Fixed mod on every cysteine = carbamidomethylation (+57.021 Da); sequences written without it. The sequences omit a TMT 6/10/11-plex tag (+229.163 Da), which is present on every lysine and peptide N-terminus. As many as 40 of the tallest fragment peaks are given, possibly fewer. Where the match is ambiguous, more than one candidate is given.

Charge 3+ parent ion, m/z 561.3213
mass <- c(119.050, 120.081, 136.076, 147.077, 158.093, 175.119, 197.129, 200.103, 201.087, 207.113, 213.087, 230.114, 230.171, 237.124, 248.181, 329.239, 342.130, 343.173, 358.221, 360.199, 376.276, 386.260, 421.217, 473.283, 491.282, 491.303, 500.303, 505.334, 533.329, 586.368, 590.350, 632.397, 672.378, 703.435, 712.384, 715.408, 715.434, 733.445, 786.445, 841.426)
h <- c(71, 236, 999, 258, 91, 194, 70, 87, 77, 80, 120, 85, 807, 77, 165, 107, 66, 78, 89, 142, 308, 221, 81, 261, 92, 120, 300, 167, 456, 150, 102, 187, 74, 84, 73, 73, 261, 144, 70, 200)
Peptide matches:
* VGFVTYAELLNAR: 0.99
PTMs: only the fixed ones
Formula: C75[13C]4H125N18[15N]O21
Precursor mass error: +1.1 ppm
Intensity explained: 64%
Backbone bonds with an ion: 11 of 12
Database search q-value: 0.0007
Residues whose order the peaks leave open: N11-A12
Peak annotations: imm(F) 120.081, imm(Y) 136.076, y1-NH3 158.093, y1 175.119, AE internal 201.087, tag ion 230.171, b1 329.239, y3-NH3 343.173, y3 360.199, b2 386.260, y4 473.283, a3 505.334, b3 533.329, y5 586.368, b4 632.397, y6 715.408, b5-H2O 715.434, b5 733.445, y7 786.445

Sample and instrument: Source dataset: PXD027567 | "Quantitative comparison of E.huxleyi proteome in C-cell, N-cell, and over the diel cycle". Derived from Emiliania huxleyi. Digested with trypsin. Fragmentation by HCD; spectra measured on Q Exactive HF.